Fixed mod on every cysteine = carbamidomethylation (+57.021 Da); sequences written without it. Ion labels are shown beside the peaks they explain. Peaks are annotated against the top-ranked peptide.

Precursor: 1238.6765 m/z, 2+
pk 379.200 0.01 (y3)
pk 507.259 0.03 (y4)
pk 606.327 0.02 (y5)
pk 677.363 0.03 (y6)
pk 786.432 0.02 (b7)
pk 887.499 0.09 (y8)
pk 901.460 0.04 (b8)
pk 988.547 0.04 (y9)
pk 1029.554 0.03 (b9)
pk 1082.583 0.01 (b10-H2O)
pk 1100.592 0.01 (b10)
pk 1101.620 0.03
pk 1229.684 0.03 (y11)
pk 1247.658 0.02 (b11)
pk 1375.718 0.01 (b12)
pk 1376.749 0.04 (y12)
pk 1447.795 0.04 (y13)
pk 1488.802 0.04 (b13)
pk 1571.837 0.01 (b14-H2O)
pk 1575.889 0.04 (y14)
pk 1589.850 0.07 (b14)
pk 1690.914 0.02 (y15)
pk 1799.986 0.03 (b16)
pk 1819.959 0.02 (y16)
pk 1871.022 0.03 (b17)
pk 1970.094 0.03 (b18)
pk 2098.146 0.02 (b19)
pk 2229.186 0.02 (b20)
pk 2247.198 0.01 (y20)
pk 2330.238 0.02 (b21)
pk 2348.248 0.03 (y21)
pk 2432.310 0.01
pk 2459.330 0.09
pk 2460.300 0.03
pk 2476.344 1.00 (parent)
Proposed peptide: KTLNSLEDKAFQLTPIAVQMTK (99%)
Modified residues: none
Molecular formula: C110H186N28O34S
Calculated mass: 2475.3407 Da
Precursor error: -0.9 ppm
Share of listed intensity explained: 92%
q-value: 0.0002
Order not fixed by the main ion series: L3-L6, P15-I16

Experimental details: Tagged SARS-CoV-2 proteins expressed in human cells, affinity purified with interacting host proteins, digested and analysed by LC-MS/MS on a Q Exactive Plus; results processed with MaxQuant. Digest: trypsin. The instrument was Q Exactive Plus.